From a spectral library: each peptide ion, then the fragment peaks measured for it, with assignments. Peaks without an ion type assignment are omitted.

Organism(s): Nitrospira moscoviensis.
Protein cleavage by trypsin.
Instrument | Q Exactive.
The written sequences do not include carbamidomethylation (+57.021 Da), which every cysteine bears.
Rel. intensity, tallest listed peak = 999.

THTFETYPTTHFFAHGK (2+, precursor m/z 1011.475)
167.092 99 internal HG-CO
195.086 215 internal HG
211.119 92 a2
221.102 97 b2-H2O
239.112 999 b2
322.151 210 b3-H2O
340.161 261 b3
341.193 150 y3
412.232 88 y4
559.302 117 y5
616.274 87 b5
699.322 96 b6-H2O
706.360 94 y6
1142.567 270 y10
Posterior probability: 0.99

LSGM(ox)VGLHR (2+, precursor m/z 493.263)
72.081 75 imm V
86.097 999 imm L/I
104.053 75 imm M
110.071 146 imm H
112.087 131 imm R-NH3
173.128 275 a2
175.118 281 y1
201.123 95 b2
205.063 93 internal GM(ox)
240.134 92 b3-H2O
258.143 83 b3
292.095 60 internal SGM(ox)
312.176 92 y2
364.696 67 y6++
404.723 92 y8-CH4SO++
425.259 75 y3
436.720 54 y8++
482.281 508 y4
581.353 262 y5
721.403 152 y7-CH4SO
785.402 85 y7
808.437 155 y8-CH4SO
872.429 100 y8
Posterior probability: 0.99

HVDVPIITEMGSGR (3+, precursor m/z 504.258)
110.071 999 imm H
158.092 177 y1-NH3
175.118 632 y1
209.139 144 a2
237.134 258 b2
274.643 208 b5++
352.159 202 b3
376.192 525 y4
451.228 757 b4
507.233 390 y5
636.270 248 y6
661.364 512 b6
737.321 507 y7
Posterior probability: 0.99